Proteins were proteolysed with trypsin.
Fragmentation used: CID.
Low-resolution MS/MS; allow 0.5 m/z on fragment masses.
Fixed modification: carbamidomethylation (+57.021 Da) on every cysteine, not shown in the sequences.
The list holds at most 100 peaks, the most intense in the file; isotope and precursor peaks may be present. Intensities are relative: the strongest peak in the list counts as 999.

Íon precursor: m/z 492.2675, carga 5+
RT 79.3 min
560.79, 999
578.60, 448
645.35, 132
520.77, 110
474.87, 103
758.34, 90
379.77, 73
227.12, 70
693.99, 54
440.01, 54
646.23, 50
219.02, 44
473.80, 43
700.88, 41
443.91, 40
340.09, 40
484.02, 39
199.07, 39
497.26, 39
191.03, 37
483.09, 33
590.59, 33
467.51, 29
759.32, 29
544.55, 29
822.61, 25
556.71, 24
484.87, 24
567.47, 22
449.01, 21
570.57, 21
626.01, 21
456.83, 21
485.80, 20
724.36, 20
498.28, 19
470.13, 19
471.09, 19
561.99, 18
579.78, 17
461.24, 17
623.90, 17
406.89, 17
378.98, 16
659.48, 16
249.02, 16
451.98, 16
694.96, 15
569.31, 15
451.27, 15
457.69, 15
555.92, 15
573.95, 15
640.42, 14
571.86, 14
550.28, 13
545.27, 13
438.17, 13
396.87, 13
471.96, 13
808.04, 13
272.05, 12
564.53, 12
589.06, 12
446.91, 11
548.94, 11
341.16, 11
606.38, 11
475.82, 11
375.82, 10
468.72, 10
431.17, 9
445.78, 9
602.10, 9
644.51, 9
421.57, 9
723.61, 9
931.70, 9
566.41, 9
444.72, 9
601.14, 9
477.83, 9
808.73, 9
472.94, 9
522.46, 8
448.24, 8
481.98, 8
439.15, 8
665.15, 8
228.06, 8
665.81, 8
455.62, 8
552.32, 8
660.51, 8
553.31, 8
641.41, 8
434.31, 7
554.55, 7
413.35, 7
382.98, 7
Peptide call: FACFERTVEALYKFVVPKPR
Estimated probability: 0.90
Alternative assignments: none close
Modified residues: only the fixed ones | Backbone bonds with an ion: 4 of 19 | Neutral mass: 2456.301 Da | Residues whose order the peaks leave open: F1-A2, C3-T7, V8-L11, Y12-V16, P17-R20
Peak assignments:
* 191.03 = a2
* 219.02 = b2
* 456.83 = b7++
* 497.26 = y4
* 567.47 = y9++
* 578.60 = y5-H2O
* 579.78 = y5-H2O isotope